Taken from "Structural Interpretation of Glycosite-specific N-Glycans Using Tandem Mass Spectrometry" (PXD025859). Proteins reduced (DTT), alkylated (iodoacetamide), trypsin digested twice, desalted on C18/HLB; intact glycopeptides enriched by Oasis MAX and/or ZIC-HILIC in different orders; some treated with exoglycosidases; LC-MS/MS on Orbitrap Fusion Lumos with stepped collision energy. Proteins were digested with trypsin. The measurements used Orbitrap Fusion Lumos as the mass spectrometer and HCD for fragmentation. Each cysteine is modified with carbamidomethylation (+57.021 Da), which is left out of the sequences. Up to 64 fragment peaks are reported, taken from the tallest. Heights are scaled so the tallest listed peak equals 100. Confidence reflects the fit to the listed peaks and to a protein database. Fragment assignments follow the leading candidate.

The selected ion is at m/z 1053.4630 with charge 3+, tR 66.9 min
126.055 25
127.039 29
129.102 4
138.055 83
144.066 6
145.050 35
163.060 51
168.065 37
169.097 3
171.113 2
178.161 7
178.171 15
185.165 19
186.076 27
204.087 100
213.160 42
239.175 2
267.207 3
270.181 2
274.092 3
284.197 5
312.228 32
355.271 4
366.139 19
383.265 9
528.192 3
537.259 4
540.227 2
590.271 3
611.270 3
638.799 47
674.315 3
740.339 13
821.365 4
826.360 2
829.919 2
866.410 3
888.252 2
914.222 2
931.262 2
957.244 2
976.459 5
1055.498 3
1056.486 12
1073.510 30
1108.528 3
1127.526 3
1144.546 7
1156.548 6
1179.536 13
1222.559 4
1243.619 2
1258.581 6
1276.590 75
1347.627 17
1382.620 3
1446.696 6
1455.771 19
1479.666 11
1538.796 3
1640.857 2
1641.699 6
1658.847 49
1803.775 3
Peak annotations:
m/z 129.102: y1-H2O
m/z 138.055: oxonium HexNAc fragment
m/z 144.066: oxonium HexNAc fragment
m/z 168.065: oxonium HexNAc-2H2O
m/z 169.097: int AP
m/z 171.113: int VA
m/z 185.165: a2
m/z 186.076: oxonium HexNAc-H2O
m/z 204.087: oxonium HexNAc
m/z 213.160: b2
m/z 284.197: int LVA
m/z 312.228: b3
m/z 355.271: a4
m/z 366.139: oxonium HexHexNAc
m/z 383.265: b4
m/z 528.192: oxonium Hex2HexNAc
m/z 537.259: y10^2
m/z 540.227: int PPSEE
m/z 611.270: int PPSEEA
m/z 976.459: y9
m/z 1055.498: y10-H2O
m/z 1056.486: y10-NH3
m/z 1073.510: y10
m/z 1127.526: y11-NH3
m/z 1144.546: y11
m/z 1243.619: y12
m/z 1455.771: Y0
m/z 1658.847: Y1
Suggested sequence: VLVAPPSEEANTTK, glycosylated (about 1703 Da of glycan, composition uncertain)
P(correct): 0.90
Observed mass: 3157.367 Da